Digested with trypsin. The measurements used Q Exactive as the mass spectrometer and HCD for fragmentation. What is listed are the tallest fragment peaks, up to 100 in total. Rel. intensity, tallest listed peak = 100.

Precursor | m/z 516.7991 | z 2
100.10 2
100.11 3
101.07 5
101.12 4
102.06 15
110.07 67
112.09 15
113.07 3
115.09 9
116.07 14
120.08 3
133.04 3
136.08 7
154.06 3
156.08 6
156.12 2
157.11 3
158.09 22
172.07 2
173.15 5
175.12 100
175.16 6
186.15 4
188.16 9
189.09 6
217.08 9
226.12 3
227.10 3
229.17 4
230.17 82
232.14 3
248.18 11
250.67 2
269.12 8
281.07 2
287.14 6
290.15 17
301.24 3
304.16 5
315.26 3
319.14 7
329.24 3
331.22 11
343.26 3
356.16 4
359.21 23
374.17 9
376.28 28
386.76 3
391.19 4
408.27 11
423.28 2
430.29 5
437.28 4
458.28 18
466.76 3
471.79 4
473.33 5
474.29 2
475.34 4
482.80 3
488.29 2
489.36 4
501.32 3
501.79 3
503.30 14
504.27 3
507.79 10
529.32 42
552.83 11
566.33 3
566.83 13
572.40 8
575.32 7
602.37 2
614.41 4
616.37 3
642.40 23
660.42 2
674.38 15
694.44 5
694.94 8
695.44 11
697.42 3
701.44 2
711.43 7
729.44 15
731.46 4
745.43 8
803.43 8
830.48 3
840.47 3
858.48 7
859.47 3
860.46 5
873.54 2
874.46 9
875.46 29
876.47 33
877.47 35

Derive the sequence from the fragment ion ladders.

Precursor m/z 516.7991, charge 2+, neutral mass 1031.584 Da.

y ions read from the C-terminal end; the starting point is water plus a proton (19.018):
y1 175.12: +156.10 = R
y2 304.16: +129.04 = E
y3 391.19: +87.03 = S
y4 504.27: +113.08 = L/I
y5 575.32: +71.05 = A
y6 674.38: +99.06 = V
Taking the last y ion from MH+ leaves 358.21 = E with the terminal +229.16

In the b series, reading runs from the N-terminus and begins at a proton (1.007):
b1 359.21: +358.20 = E with the terminal +229.16
b2 458.28: +99.07 = V
b3 529.32: +71.04 = A
b4 642.40: +113.08 = L/I
b5 729.44: +87.04 = S
b6 858.48: +129.04 = E
From the final b ion to the full peptide (MH+, water subtracted): 156.10 = R

The matched sequence, [TMT6plex]-EVALSER, has a theoretical mass of 1031.581 Da. Caveat: nothing in these steps tells L from I.

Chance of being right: 99%
Peak identities:
  175.12 y1 +R
  304.16 y2 +E
  391.19 y3 +S
  504.27 y4 +L
  575.32 y5 +A
  674.38 y6 +V
  359.21 b1 +[TMT6plex]-E
  458.28 b2 +V
  529.32 b3 +A
  642.40 b4 +L
  729.44 b5 +S
  858.48 b6 +E
  157.11 y1-H2O
  158.09 y1-NH3
  287.14 y2-NH3
  374.17 y3-NH3
  711.43 b5-H2O
  840.47 b6-H2O
  331.22 a1
  430.29 a2
  501.32 a3
  614.41 a4
  701.44 a5
  830.48 a6
  507.79 prec-H2O++
  102.06 immonium E
  112.09 immonium R-NH3
  230.17 cleaved tag